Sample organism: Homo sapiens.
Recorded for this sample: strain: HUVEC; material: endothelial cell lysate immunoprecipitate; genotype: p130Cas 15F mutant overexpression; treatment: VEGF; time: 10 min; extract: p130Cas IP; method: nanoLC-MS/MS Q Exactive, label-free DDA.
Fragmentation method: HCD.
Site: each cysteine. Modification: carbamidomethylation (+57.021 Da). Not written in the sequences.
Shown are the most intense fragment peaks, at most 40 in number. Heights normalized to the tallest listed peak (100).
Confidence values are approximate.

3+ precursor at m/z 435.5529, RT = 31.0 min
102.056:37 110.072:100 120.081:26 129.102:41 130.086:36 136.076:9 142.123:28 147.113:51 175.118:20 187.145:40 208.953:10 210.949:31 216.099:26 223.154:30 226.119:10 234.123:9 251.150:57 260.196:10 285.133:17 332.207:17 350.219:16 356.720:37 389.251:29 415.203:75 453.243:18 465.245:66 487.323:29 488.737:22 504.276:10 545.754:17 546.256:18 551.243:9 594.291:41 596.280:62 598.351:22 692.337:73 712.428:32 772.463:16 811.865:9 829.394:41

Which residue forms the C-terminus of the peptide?
Arginine (R)

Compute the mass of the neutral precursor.
1303.637 Da, obtained as 3 × (m/z − 1.00728).

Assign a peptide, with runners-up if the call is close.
{"LTNFHGMDLTR": "firm, 99%"}

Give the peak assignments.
[(110.07, "immonium H"), (120.08, "immonium F"), (175.12, "y1"), (187.15, "a2"), (216.10, "int. TN"), (285.13, "int. FH"), (389.25, "y3"), (415.20, "y7^2"), (488.74, "y8^2"), (504.28, "y4"), (545.75, "y9^2"), (546.26, "y9^2 isotope"), (596.28, "y10^2"), (692.34, "y6"), (829.39, "y7")]